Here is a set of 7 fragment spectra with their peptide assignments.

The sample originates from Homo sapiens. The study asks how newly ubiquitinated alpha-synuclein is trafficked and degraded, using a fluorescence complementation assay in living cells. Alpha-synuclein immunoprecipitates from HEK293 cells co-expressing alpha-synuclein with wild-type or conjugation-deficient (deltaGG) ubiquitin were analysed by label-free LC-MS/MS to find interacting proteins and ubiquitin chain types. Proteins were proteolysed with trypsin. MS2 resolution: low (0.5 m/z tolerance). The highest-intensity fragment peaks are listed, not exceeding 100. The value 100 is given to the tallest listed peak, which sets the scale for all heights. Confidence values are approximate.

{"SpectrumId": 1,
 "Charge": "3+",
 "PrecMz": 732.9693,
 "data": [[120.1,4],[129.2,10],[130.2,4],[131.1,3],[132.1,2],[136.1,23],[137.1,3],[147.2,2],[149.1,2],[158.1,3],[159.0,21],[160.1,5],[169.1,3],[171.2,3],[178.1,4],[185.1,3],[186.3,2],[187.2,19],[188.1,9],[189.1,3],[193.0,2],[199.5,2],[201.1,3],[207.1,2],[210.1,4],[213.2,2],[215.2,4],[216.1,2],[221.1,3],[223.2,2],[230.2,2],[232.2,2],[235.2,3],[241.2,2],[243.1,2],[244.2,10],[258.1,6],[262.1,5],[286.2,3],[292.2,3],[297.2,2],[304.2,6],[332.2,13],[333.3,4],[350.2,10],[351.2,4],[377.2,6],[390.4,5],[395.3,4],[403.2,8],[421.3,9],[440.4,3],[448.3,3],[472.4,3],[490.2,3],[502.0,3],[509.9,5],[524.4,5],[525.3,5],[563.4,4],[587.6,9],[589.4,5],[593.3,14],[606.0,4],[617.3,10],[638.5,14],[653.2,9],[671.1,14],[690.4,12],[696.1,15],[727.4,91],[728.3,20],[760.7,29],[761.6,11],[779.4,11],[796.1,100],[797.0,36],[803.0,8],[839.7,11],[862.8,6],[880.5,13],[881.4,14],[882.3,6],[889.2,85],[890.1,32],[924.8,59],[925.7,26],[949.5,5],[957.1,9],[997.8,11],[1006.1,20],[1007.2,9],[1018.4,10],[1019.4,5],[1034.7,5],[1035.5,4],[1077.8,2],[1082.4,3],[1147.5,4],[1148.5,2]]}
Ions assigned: 232.2 is y2 +GR, 395.3 is y3 +Y, 524.4 is y4 +E, 653.2 is y5 +E, 881.4 is y6 +C[+125.0477], 1018.4 is y7 +H, 1147.5 is y8 +E, 638.5 is y9++ +K, 696.1 is y10++ +D, 760.7 is y11++ +E, 796.1 is y12++ +A, 889.2 is y13++ +W, 593.3 is y13+++, 924.8 is y14++ +A, 1006.1 is y15++ +Y, 671.1 is y15+++, 187.2 is b2 +EG, 350.2 is b3 +Y, 421.3 is b4 +A, 158.1 is y1-NH3, 169.1 is b2-H2O, 332.2 is b3-H2O, 403.2 is b4-H2O, 779.4 is a7, 727.4 is prec-H2O+++, 136.1 is Y immonium, 159.0 is W immonium, 882.3 is y6 M+1, 1019.4 is y7 M+1, 1148.5 is y8 M+1
Proposed sequence: EGYAWAEDKEHC[+125.0477]EEYGR, 90%

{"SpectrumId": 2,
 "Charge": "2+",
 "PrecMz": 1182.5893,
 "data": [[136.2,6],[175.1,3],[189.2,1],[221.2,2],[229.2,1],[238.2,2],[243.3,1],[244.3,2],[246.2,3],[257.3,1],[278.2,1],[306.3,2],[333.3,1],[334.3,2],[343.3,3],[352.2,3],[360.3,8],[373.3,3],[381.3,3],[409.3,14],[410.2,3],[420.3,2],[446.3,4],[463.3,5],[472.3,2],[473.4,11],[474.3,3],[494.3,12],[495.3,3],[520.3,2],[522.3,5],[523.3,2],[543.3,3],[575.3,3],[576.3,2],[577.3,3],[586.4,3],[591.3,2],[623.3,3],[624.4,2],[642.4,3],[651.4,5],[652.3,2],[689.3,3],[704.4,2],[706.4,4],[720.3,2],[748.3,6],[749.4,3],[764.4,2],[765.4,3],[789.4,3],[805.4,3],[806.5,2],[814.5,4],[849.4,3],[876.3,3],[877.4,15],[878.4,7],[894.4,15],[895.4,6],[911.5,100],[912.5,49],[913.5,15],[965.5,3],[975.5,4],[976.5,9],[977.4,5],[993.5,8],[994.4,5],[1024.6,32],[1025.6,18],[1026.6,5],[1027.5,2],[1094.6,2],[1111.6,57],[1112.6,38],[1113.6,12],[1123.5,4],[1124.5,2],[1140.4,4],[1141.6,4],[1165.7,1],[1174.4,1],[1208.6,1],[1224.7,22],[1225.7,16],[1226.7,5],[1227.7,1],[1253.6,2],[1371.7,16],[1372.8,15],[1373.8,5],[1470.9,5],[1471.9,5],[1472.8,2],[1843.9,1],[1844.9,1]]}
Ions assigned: 175.1 is y1 +R, 246.2 is y2 +A, 360.3 is y3 +N, 473.4 is y4 +L, 586.4 is y5 +I, 814.5 is y6 +C[+125.0477], 911.5 is y7 +P, 1024.6 is y8 +L, 1111.6 is y9 +S, 1224.7 is y10 +L, 1371.7 is y11 +F, 1470.9 is y12 +V, 352.2 is b3 +GMY, 409.3 is b4 +G, 522.3 is b5 +I, 651.4 is b6 +E, 765.4 is b7 +N, 894.4 is b8 +E, 993.5 is b9 +V, 1140.4 is b10 +F, 1253.6 is b11 +L, 229.2 is y2-NH3, 343.3 is y3-NH3, 1094.6 is y9-NH3, 334.3 is b3-H2O, 748.3 is b7-NH3, 876.3 is b8-H2O, 877.4 is b8-NH3, 975.5 is b9-H2O, 976.5 is b9-NH3, 1123.5 is b10-NH3, 381.3 is a4, 494.3 is a5, 623.3 is a6, 965.5 is a9, 136.2 is Y immonium, 410.2 is b4 M+1, 474.3 is y4 M+1, 523.3 is b5 M+1, 652.3 is b6 M+1, 749.4 is b7-NH3 M+1, 878.4 is b8-NH3 M+1, 895.4 is b8 M+1, 912.5 is y7 M+1, 977.4 is b9-NH3 M+1, 994.4 is b9 M+1, 1025.6 is y8 M+1, 1112.6 is y9 M+1, 1124.5 is b10-NH3 M+1, 1141.6 is b10 M+1, 1225.7 is y10 M+1, 1372.8 is y11 M+1, 1471.9 is y12 M+1
Proposed sequence: GMYGIENEVFLSLPC[+125.0477]ILNAR, 90%

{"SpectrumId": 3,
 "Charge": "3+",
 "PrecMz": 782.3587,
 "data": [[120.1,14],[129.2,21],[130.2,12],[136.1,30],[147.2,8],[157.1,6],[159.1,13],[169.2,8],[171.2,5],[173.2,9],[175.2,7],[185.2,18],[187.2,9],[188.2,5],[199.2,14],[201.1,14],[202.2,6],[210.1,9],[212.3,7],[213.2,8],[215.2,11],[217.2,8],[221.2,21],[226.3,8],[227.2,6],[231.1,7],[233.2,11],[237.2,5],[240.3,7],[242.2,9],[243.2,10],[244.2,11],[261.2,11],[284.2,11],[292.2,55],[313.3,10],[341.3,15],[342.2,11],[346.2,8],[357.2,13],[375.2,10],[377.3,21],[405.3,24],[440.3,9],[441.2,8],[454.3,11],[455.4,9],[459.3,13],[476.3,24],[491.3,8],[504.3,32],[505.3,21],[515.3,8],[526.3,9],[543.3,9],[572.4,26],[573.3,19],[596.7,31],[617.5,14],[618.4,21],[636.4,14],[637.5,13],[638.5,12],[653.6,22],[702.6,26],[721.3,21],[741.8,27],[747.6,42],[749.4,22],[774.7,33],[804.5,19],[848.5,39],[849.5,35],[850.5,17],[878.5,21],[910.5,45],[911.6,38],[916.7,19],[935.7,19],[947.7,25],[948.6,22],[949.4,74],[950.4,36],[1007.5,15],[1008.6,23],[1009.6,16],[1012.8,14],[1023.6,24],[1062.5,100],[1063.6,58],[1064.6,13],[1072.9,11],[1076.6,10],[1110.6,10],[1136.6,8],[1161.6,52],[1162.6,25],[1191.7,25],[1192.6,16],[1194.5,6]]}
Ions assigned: 147.2 is y1 +K, 747.6 is y6, 848.5 is y7 +T, 947.7 is y8 +V, 1110.6 is y9 +Y, 237.2 is b2 +VH, 636.4 is b7, 878.5 is b9 +LE, 1007.5 is b10 +E, 504.3 is b10++, 618.4 is y5 or b11++, 749.4 is b8 or b13++, 136.1 is Y immonium
Proposed sequence: VHSPSGALEEC[+125.0477]YVTEIDQDK, 90%

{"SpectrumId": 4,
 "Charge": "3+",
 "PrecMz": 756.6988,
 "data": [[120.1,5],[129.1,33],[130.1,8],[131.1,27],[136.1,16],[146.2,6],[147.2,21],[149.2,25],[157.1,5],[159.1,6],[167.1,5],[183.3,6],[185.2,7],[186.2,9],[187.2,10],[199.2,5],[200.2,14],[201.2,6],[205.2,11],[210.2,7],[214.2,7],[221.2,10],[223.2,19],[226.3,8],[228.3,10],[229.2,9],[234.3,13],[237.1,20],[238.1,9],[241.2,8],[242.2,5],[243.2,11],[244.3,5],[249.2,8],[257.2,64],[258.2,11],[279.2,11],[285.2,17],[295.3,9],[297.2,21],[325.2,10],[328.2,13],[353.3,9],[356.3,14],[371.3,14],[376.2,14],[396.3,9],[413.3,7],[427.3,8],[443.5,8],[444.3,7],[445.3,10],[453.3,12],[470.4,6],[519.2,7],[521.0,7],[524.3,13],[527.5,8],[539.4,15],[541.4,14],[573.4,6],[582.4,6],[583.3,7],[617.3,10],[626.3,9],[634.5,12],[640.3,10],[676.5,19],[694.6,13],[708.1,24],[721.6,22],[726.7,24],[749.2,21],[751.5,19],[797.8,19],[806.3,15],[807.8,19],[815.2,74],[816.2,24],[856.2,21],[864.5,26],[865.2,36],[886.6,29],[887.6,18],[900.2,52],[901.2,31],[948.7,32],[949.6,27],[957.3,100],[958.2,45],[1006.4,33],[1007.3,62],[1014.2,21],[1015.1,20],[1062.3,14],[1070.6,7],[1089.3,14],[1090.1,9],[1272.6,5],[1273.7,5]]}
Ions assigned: 147.2 is y1 +K, 234.3 is y2 +S, 376.2 is y4 +AA, 539.4 is y5 +Y, 676.5 is y6 +H, 886.6 is y8 +PL, 1272.6 is y11 +GC[+125.0477]T, 815.2 is y14++ +NQN, 900.2 is y16++ +AV, 957.3 is y17++ +N, 1006.4 is y18++ +V, 1070.6 is y19++ +Q, 129.1 is b2 +GA, 257.2 is b3 +Q, 356.3 is b4 +V, 470.4 is b5 +N, 541.4 is b6 +A, 640.3 is b7 +V, 527.5 is b11++, 453.3 is b5-NH3, 524.3 is b6-NH3, 864.5 is y15++ or b9-H2O, 136.1 is Y immonium, 887.6 is y8 M+1, 1273.7 is y11 M+1
Proposed sequence: GAQVNAVNQNGC[+125.0477]TPLHYAASK, 90%

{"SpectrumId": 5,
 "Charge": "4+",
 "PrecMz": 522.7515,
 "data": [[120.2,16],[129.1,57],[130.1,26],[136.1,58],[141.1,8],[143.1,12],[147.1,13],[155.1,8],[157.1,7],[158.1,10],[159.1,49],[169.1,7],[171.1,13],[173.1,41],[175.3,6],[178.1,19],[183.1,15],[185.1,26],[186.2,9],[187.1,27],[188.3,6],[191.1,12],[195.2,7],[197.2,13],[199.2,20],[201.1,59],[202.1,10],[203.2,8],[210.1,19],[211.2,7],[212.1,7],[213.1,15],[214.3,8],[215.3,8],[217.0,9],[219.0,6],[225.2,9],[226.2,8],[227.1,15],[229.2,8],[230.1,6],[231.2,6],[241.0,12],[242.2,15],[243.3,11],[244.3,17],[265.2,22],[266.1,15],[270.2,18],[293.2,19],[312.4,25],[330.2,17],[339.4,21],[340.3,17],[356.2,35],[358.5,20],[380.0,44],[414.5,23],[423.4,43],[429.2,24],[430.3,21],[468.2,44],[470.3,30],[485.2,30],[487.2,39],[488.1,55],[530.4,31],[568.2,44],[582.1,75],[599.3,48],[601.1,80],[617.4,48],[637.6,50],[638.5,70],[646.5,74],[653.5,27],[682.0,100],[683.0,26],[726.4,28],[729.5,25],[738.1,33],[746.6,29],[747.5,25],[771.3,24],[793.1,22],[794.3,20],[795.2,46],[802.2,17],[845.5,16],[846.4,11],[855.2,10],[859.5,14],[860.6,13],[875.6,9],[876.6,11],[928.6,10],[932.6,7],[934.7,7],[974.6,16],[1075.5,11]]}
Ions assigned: 147.1 is y1 +K, 244.3 is y2 +P, 487.2 is y4 +SR, 771.3 is y6 +FH, 934.7 is y7 +Y, 582.1 is y8++ +C[+125.0477], 646.5 is y9++ +E, 682.0 is y10++ +A, 746.6 is y11++ +E, 875.6 is y13++ +EE, 242.2 is b2 +KL, 339.4 is b3 +P, 468.2 is b4 +E, 726.4 is b6 +EE, 129.1 is y1-H2O, 227.1 is y2-NH3, 225.2 is b2-NH3, 120.2 is F immonium, 136.1 is Y immonium
Proposed sequence: KLPEEEAEC[+125.0477]YFHSRPK, 90%

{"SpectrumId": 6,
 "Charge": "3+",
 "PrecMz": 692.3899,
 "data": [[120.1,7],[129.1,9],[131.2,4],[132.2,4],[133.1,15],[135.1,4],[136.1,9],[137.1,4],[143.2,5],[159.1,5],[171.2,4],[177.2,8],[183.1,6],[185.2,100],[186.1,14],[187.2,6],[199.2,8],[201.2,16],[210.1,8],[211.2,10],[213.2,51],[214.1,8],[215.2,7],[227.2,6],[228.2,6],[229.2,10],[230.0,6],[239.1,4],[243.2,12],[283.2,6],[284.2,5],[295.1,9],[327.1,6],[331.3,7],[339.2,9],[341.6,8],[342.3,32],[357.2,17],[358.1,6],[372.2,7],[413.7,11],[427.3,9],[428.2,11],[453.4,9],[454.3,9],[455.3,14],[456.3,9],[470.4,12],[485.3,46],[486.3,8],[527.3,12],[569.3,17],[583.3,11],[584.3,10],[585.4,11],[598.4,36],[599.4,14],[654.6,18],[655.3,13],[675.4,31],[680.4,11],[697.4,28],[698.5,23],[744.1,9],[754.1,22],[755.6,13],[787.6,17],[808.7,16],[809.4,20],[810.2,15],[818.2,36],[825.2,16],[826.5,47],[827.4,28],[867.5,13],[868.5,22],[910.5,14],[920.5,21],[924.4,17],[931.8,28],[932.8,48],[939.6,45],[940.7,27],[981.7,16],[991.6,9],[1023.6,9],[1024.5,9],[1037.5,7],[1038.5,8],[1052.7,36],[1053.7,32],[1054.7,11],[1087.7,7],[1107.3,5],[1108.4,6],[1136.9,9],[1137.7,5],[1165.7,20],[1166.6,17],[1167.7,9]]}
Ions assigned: 428.2 is y4, 485.3 is y5 +G, 243.2 is y5++, 598.4 is y6 +L, 697.4 is y7 +V, 826.5 is y8 +E, 939.6 is y9 +L, 470.4 is y9++, 1052.7 is y10 +L, 1165.7 is y11 +L, 583.3 is y11++, 427.3 is y12+++ +L, 754.1 is y13++ +C[+125.0477], 818.2 is y14++ +Q, 867.5 is y15++ +V, 981.7 is y17++ +VE, 213.2 is b2 +LV, 342.3 is b3 +E, 910.5 is b7, 1023.6 is b8 +L, 129.1 is y1-H2O, 680.4 is y7-NH3, 185.2 is a2, 569.3 is b5 or b9++, 486.3 is y5 M+1, 599.4 is y6 M+1, 827.4 is y8 M+1, 940.7 is y9 M+1, 1166.6 is y11 M+1
Proposed sequence: LVEVQC[+125.0477]LLLLEVLGGSHK, 90%

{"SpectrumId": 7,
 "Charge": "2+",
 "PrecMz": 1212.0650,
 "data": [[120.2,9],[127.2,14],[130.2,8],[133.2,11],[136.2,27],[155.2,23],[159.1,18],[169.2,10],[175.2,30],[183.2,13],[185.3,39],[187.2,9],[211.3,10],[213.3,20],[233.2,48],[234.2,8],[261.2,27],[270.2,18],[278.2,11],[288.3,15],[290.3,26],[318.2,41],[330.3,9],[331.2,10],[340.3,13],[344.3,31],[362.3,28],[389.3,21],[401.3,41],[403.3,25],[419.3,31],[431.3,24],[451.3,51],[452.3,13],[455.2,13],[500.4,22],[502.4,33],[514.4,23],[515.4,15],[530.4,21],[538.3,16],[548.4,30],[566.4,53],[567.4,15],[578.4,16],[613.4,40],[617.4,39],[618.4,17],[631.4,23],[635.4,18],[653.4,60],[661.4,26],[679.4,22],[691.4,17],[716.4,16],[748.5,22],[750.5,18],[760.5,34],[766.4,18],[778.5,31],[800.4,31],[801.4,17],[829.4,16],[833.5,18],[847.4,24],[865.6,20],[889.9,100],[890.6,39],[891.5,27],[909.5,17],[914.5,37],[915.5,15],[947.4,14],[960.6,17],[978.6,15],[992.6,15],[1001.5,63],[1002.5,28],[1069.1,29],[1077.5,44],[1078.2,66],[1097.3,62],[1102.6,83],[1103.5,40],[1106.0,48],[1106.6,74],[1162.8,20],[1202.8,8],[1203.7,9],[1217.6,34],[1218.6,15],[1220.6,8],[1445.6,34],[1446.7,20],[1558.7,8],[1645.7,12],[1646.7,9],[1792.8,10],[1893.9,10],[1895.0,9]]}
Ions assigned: 175.2 is y1 +R, 288.3 is y2 +I, 451.3 is y3 +Y, 566.4 is y4 +D, 653.4 is y5 +S, 800.4 is y6 +F, 914.5 is y7 +N, 1001.5 is y8 +S, 1102.6 is y9 +T, 1217.6 is y10 +D, 1445.6 is y11 +C[+125.0477], 1558.7 is y12 +I, 1645.7 is y13 +S, 1792.8 is y14 +F, 1893.9 is y15 +T, 947.4 is y15++, 1077.5 is y17++ +PY, 1106.0 is y18++ +G, 1162.8 is y19++ +L, 213.3 is b2 +VL, 270.2 is b3 +G, 530.4 is b5 +PY, 631.4 is b6 +T, 778.5 is b7 +F, 865.6 is b8 +S, 978.6 is b9 +I, 548.4 is y4-H2O, 635.4 is y5-H2O, 613.4 is b6-H2O, 760.5 is b7-H2O, 847.4 is b8-H2O, 960.6 is b9-H2O, 185.3 is a2, 502.4 is a5, 750.5 is a7, 120.2 is F immonium, 136.2 is Y immonium, 452.3 is y3 M+1, 567.4 is y4 M+1, 801.4 is y6 M+1, 915.5 is y7 M+1, 1002.5 is y8 M+1, 1103.5 is y9 M+1, 1218.6 is y10 M+1, 1446.7 is y11 M+1, 1646.7 is y13 M+1, 1895.0 is y15 M+1
Proposed sequence: VLGPYTFSIC[+125.0477]DTSNFSDYIR, 90%